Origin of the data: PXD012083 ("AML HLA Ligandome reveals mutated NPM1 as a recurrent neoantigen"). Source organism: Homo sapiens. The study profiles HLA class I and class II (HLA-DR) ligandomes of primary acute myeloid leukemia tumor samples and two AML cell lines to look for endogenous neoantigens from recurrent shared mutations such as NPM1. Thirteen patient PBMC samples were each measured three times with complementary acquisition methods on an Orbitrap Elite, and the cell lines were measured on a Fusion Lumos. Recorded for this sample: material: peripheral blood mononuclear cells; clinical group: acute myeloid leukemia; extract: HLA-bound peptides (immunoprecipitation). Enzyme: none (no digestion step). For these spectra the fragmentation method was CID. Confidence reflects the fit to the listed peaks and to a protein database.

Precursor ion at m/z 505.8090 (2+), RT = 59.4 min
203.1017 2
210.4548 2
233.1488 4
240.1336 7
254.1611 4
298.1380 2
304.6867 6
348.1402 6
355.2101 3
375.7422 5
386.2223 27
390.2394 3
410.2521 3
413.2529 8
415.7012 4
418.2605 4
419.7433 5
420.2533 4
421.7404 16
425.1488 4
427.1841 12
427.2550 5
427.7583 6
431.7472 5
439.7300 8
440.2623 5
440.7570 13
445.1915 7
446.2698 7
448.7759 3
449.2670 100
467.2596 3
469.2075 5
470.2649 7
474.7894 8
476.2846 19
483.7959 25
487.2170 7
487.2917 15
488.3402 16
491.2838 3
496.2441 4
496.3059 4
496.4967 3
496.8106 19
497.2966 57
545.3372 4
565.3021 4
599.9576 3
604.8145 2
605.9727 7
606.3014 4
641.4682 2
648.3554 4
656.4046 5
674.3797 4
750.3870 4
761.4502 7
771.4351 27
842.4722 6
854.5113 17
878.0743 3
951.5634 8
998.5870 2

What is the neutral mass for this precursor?
Result 1009.603 Da; calc: (m/z − 1.00728) × 2.

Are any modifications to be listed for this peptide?
None to report.

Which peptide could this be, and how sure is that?
RPTPRGITL (98%)

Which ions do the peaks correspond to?
m/z 233.1488: y2
m/z 254.1611: b2
m/z 304.6867: b5 2+
m/z 355.2101: b3
m/z 427.7583: y8 2+
m/z 431.7472: b8-NH3 2+
m/z 440.2623: b8 2+
m/z 496.8106: precursor-H2O 2+
m/z 497.2966: precursor-NH3 2+
m/z 648.3554: b6-NH3
m/z 656.4046: y6
m/z 761.4502: b7-NH3
m/z 854.5113: y8

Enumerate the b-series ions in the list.
b2, b3, b5 and b8.

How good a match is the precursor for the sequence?
By calculation the m/z is 505.8089, which means an error of +0.2 ppm.